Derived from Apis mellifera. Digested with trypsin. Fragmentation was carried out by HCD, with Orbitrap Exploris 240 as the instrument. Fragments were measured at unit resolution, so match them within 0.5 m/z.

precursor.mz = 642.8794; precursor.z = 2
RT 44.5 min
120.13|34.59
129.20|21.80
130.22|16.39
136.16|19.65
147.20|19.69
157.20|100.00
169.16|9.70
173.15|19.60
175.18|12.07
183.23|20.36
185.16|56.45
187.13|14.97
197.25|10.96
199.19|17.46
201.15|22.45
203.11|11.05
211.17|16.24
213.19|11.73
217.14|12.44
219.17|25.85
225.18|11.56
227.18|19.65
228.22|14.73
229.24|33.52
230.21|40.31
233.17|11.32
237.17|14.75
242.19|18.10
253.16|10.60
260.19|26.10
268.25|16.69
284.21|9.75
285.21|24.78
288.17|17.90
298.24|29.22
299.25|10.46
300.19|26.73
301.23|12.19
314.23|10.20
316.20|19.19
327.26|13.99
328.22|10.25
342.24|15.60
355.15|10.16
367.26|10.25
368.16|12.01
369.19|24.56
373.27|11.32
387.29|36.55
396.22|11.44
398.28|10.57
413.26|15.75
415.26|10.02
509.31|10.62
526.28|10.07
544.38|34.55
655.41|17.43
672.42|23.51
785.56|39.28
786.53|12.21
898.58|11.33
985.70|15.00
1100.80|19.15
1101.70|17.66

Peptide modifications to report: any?
Nope.

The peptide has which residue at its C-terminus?
K, lysine.

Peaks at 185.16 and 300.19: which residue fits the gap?
The separation is 115.03, consistent with aspartate (D) at residue mass 115.03.

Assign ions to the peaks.
129.20 = y1-18 | 147.20 = y1 | 157.20 = a2 | 185.16 = b2 | 242.19 = y2-18 | 260.19 = y2 | 300.19 = b3 | 369.19 = b4-18 | 373.27 = y3 | 387.29 = b4 | 526.28 = y5-18 | 544.38 = y5 | 655.41 = y6-17 | 672.42 = y6 | 785.56 = y7 | 786.53 = y7 13C | 898.58 = y8 | 985.70 = y9 | 1100.80 = y10

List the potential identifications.
ALDSLLQGNLLK
How sure: almost certain

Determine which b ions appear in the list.
b2, b3 and b4.

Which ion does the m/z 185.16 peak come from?
The peak at m/z 185.16 comes from b2, that is, the first 2 residues (AL), charge 1+.